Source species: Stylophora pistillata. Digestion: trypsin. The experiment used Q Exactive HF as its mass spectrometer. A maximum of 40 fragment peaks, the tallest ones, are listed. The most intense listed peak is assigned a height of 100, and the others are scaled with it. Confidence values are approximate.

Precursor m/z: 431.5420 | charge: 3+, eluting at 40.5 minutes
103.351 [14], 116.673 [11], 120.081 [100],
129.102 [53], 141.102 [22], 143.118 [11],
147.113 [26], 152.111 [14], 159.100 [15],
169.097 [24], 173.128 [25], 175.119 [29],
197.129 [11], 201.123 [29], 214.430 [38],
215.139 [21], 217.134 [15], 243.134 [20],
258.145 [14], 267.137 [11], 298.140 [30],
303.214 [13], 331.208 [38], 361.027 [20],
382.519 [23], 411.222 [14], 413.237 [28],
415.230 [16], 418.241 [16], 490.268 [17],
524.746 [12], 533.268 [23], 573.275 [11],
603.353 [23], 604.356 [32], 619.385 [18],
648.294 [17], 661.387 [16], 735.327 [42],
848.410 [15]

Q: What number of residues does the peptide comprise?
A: A total of 11 residues.

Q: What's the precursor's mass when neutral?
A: 1291.604 Da, from (m/z − 1.00728) × 3.

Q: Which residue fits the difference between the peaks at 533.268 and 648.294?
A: Observed 115.026, residue mass 115.027, matched to aspartate (D).

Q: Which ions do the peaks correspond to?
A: imm(F) at 120.081, y(1)-H2O at 129.102, y(6) at 735.327, internal-PAE at 298.140, y(1) at 147.113, y(4) at 533.268, y(10)(3+) at 382.519, y(5) at 648.294, y(3) at 418.241, y(7) at 848.410, a(2) at 217.134, internal-PAEI at 411.222, y(2)(2+) at 152.111, y(2) at 303.214, y(9)(2+) at 524.746, y(4)(2+) at 267.137, y(10)(2+) at 573.275

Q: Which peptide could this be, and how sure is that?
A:
  FPAEISDDDRK - secure